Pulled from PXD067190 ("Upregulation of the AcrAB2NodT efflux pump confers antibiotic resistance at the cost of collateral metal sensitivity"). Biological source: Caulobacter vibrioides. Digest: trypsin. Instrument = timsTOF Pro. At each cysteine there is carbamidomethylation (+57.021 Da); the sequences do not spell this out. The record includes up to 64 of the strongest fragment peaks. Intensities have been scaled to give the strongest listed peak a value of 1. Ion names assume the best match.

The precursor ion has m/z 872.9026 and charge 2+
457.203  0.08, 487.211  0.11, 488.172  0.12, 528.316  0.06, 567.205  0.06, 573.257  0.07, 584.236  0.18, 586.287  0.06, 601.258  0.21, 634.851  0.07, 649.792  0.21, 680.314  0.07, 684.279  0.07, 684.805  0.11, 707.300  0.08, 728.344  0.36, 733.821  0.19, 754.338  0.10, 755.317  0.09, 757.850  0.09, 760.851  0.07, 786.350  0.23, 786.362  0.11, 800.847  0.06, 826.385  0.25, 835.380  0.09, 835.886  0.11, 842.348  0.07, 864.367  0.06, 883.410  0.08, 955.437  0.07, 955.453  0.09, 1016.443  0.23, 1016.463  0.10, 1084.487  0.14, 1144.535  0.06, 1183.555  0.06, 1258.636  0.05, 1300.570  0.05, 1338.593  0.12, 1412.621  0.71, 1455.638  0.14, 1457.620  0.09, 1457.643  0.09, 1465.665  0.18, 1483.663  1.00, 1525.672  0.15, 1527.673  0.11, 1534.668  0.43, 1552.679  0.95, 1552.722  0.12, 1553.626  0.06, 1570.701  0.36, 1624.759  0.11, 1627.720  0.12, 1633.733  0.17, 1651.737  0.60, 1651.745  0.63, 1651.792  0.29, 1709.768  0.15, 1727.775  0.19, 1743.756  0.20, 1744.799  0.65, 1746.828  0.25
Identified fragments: y10 at 1016.463; y11 at 1144.535; b5 at 488.172; b6 at 601.258; b9 at 955.453; b10 at 1084.487; b11 at 1183.555; b12^2 at 649.792; b13 at 1412.621; b14 at 1483.663; b15 at 1570.701; b16^2 at 835.380; b6-NH3 at 584.236; b14-H2O at 1465.665; b14-NH3^2 at 733.821; b15-H2O at 1552.679; b16-H2O at 1651.745; b16-H2O^2 at 826.385; a6 at 573.257; precursor at 1744.799; internal NDNL at 457.203; internal PEEVDN at 684.279; b16^2 iso1 at 835.886
Candidates:
1. SGNDNLKPEEVDNASVG: 99%
PTMs: none | Formula: C70H113N21O31 | Calculated mass: 1743.7911 Da | Explained intensity: 53% | Bonds covered: 11 of 16 | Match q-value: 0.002 | Species: Caulobacter vibrioides | Peptide ends: one end was not made by the enzyme | Residues whose order the peaks leave open: S1-N5, P8-E9